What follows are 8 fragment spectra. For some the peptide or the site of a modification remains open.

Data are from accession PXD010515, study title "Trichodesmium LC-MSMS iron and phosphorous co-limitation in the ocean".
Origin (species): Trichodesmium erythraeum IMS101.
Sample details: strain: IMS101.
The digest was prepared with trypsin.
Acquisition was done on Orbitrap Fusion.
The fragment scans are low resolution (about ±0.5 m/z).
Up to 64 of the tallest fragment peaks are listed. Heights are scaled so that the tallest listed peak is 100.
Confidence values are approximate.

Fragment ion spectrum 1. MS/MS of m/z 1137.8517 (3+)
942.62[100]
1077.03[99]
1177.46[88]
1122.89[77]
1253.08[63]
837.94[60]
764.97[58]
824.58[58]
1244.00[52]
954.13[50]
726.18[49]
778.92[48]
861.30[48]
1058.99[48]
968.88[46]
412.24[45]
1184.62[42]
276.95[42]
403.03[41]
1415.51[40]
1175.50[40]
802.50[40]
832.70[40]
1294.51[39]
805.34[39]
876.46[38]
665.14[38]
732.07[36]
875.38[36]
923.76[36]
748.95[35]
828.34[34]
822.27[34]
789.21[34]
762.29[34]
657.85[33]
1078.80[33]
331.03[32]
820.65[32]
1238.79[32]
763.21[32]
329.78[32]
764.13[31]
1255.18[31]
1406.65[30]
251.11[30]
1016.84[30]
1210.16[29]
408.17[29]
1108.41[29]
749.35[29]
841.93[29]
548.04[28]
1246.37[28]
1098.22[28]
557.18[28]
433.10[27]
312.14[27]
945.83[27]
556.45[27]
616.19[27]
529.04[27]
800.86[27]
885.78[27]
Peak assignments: none
Sequence: unassigned

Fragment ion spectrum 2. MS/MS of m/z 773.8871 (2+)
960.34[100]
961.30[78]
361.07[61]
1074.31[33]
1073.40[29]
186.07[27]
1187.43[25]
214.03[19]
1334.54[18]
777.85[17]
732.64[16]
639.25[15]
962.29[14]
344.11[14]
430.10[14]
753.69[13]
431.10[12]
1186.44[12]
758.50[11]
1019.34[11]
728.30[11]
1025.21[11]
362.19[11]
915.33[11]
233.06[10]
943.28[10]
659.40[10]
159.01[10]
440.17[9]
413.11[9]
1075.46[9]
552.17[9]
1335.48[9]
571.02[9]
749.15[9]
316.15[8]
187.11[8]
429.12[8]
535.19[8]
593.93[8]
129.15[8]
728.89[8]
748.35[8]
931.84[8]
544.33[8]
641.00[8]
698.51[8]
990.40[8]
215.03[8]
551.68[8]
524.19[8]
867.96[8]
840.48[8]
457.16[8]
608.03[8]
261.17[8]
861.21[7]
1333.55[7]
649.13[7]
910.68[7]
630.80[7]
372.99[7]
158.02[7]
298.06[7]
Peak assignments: none
Sequence: no reliable match

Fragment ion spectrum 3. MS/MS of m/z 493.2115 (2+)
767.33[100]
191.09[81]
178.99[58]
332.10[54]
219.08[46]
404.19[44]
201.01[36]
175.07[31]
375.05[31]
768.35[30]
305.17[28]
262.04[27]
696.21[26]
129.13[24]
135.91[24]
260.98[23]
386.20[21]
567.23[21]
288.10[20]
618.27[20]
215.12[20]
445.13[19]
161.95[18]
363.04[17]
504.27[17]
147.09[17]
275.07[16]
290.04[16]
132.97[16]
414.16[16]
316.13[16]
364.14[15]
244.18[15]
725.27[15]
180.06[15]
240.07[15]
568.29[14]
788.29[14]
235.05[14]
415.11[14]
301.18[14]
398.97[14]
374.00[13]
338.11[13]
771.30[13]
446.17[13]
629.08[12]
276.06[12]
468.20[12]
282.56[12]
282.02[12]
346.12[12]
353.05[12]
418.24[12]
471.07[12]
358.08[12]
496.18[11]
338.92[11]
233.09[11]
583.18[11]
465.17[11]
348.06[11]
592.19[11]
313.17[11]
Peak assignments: none
Sequence: not identified

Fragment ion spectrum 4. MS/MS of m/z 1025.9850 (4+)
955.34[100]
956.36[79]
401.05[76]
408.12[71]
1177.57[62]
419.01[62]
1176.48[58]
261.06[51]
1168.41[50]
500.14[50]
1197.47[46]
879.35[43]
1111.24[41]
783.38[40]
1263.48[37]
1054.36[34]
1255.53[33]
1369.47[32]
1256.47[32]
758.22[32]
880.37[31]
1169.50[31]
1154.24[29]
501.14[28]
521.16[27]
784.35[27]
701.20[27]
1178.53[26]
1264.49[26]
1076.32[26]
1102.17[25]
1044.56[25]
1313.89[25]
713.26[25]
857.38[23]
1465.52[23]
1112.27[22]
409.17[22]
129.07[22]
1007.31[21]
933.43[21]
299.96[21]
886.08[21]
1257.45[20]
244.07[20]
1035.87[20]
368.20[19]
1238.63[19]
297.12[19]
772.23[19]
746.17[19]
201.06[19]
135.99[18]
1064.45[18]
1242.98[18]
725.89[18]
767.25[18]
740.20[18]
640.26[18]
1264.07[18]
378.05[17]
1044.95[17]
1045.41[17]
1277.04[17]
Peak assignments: none
Sequence: no confident match

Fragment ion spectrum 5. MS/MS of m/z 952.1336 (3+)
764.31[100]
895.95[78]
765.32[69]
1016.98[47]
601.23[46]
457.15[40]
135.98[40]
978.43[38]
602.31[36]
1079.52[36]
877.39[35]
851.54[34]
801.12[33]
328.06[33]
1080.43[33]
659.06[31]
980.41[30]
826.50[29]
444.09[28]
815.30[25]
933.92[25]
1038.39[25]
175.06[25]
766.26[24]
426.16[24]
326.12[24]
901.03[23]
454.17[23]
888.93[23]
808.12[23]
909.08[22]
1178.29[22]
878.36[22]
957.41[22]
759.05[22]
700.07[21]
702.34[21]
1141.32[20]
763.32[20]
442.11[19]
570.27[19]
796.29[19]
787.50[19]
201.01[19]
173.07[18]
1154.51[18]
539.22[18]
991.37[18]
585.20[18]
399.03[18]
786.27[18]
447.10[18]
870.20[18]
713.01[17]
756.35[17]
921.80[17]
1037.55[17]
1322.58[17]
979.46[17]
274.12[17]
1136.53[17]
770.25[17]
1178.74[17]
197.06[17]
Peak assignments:
- 175.06: y1
- 274.12: y2
- 601.23: y5
- 764.31: y6
- 877.39: y7
- 978.43: y8
- 1079.52: y9
- 1038.39: b10
- 135.98: Imm-Y
- 878.36: y7 13C
- 979.46: y8 13C
Sequence: LEPVEQDGVAPDDFYVTTIYPTEVR isolated at M+1 0.90
Modified residues: none
Formula: C129H193N29O44
Cleavages seen: 8 of 24

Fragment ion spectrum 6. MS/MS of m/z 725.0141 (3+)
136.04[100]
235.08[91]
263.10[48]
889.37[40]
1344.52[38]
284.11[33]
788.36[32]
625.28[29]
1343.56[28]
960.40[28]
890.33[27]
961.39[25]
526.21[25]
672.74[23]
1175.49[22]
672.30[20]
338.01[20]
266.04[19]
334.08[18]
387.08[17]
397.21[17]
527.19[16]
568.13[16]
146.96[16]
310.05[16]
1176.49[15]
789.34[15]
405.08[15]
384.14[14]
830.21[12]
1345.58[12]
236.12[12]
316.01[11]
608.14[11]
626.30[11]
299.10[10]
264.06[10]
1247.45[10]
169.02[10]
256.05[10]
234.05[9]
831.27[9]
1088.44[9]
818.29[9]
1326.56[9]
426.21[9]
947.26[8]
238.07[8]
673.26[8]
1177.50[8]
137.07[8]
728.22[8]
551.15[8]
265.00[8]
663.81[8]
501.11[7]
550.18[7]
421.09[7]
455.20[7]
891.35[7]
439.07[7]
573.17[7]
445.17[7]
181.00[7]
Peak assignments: none
Sequence: none found

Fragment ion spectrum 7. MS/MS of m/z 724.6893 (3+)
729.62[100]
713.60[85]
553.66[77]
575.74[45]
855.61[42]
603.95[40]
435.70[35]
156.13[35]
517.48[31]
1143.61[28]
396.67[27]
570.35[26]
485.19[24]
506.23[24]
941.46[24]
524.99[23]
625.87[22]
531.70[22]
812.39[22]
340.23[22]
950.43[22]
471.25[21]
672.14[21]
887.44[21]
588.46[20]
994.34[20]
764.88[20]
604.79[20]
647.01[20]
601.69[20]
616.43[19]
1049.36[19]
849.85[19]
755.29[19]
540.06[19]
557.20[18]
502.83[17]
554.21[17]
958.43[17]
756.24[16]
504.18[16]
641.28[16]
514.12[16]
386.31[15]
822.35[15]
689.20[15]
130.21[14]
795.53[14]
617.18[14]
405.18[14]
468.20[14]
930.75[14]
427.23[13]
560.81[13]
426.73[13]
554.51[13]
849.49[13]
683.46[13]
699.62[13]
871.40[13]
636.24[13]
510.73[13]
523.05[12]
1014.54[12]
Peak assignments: none
Sequence: no confident match

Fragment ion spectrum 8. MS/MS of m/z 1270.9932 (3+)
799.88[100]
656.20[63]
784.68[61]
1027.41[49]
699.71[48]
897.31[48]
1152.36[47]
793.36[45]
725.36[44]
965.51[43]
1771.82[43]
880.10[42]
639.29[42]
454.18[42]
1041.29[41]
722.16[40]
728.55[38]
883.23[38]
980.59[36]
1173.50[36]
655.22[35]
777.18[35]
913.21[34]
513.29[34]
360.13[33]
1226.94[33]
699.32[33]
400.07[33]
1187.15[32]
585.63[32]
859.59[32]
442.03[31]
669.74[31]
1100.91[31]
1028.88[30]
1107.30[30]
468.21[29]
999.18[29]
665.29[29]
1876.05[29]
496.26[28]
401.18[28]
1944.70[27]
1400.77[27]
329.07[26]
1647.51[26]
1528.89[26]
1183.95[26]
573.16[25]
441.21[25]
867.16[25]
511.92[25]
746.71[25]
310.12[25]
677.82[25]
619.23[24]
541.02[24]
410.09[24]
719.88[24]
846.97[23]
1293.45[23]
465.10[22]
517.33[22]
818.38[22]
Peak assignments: none
Sequence: none found